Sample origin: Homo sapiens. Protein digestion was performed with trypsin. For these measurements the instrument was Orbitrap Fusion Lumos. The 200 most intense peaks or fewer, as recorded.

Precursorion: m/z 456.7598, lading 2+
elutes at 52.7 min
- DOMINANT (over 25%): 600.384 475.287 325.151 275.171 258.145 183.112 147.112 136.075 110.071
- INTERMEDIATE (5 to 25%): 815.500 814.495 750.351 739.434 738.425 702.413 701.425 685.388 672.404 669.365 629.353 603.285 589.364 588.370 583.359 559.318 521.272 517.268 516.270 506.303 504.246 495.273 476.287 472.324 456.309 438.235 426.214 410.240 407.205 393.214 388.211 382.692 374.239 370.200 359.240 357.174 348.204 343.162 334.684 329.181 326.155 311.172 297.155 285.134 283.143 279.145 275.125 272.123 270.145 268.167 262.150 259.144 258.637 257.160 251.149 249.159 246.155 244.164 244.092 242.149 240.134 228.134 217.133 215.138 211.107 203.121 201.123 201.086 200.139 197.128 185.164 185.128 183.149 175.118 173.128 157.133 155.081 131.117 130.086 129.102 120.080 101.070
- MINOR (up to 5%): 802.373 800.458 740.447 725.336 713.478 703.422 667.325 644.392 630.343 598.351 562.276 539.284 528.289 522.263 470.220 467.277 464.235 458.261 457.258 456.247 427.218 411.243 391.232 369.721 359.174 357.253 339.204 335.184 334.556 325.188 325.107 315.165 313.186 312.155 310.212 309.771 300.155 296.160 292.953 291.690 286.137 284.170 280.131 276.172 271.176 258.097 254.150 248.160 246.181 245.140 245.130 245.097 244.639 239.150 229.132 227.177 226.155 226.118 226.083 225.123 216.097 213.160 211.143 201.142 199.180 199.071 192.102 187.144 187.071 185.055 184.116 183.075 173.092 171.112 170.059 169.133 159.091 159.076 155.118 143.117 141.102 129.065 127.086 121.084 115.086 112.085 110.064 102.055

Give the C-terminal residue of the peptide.
K, lysine.

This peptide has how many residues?
Residue count: 8.

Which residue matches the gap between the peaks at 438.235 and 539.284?
The gap equals 101.049 and corresponds to threonine (T), which has a residue mass of 101.048.

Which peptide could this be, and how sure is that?
* [Gln->pyro-Glu]-QVNITVQK: very strong, 99%

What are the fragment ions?
immonium Q 101.070, y1-H2O 129.102, y1-NH3 130.086, y1 147.112, a2 183.112, a2 isotope 184.116, b2 211.107, y2-H2O 257.160, y2-NH3 258.145, y2 275.171, y2 isotope 276.172, a3 297.155, int. NIT-H2O 311.172, b3 325.151, b3 isotope 326.155, int. NIT 329.181, y3 374.239, a4 410.240, a4 isotope 411.243, b4 438.235, y4 475.287, y4 isotope 476.287, b5-H2O 521.272, b5 539.284, y5 588.370, y6-NH3 685.388, y6 702.413, y6 isotope 703.422

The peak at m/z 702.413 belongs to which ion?
The annotation at m/z 702.413 is y6, which stands for the last 6 residues (NITVQK), charge 1+.